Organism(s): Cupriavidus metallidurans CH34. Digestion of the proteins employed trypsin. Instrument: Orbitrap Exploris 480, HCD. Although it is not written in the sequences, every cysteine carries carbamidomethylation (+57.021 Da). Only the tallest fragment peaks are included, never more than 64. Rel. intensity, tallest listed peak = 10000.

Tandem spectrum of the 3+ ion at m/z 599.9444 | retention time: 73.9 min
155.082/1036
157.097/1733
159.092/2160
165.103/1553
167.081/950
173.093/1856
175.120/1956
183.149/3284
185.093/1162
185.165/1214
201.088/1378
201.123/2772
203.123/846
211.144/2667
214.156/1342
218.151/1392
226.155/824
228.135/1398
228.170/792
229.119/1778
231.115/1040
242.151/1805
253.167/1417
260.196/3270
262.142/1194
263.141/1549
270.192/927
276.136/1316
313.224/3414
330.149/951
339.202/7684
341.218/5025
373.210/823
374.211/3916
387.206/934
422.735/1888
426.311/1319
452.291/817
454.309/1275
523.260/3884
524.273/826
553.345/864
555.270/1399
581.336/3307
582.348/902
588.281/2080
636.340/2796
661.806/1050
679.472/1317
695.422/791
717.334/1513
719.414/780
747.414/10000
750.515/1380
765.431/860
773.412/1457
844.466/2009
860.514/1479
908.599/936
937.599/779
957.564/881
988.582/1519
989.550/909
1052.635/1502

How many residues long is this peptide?
15 residues in total.

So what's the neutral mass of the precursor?
Mass (neutral) 1796.811 Da, computed as (m/z − 1.00728) × 3.

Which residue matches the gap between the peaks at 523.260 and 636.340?
Here the gap is 113.080, a match for leucine or isoleucine (L/I) with its residue mass of 113.084.

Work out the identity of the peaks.
175.120 is y1+ +R, 523.260 is y4+ +GQY, 636.340 is y5+ +L, 773.412 is y6+ +H, 387.206 is y6++, 588.281 is y10++, 661.806 is y11++ +F, 201.088 is b2+ +EA, 717.334 is y12-NH3++, 330.149 is b3-H2O+, 173.093 is a2+

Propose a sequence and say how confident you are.
EAFQFSDEAHLGQYR 99%

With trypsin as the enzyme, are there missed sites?
Zero.

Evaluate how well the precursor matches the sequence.
We calculate m/z 599.9445, so the error is -0.2 ppm.

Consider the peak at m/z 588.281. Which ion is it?
Identity of m/z 588.281: y10++ - the last 10 residues (SDEAHLGQYR), charge 2+.